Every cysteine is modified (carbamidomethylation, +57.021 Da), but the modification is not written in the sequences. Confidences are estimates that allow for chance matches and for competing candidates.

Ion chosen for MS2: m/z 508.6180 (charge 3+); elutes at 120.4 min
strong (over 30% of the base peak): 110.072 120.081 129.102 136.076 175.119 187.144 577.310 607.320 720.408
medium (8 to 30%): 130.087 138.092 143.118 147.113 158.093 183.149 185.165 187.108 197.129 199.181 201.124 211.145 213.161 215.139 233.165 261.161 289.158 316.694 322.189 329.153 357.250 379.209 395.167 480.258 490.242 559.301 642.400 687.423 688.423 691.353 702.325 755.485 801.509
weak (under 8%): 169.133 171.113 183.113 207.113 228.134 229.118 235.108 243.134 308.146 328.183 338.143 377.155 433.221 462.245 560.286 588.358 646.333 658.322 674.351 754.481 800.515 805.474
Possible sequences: {"EAHGLVLINPTGFR": 0.99}
PTMs: none | Calculated monoisotopic mass: 1522.8256 Da | Precursor error: +4.3 ppm | Explained intensity: 50% | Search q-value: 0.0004 | From protein: AB hydrolase-1 domain-containing protein (CELE_Y73C8B.2, Q9N4E1) | Observed mass: 1522.832 Da
Assignments: [(110.072, "H immonium"), (120.081, "F immonium"), (143.118, "internal GL-CO"), (158.093, "y(1)-NH3"), (171.113, "internal GL"), (175.119, "y(1)"), (185.165, "internal LV-CO"), (213.161, "internal LV"), (228.134, "internal IN"), (289.158, "y(5)^2"), (322.189, "y(2)"), (338.143, "b(3)"), (377.155, "b(4)-H2O"), (379.209, "y(3)"), (395.167, "b(4)"), (462.245, "y(4)-H2O"), (480.258, "y(4)"), (490.242, "b(5)-H2O"), (559.301, "y(5)-H2O"), (560.286, "y(5)-NH3"), (577.310, "y(5)"), (607.320, "b(6)"), (691.353, "y(6)"), (720.408, "b(7)")]

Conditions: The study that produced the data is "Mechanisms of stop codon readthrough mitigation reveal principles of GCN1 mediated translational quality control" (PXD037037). The study covers Caenorhabditis elegans and Homo sapiens. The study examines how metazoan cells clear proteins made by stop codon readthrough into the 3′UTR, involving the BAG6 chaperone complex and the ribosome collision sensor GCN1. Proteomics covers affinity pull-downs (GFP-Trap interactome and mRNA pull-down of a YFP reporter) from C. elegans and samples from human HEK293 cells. Proteins were subjected to digestion with trypsin. Instrument = Q Exactive HF; fragmentation = HCD.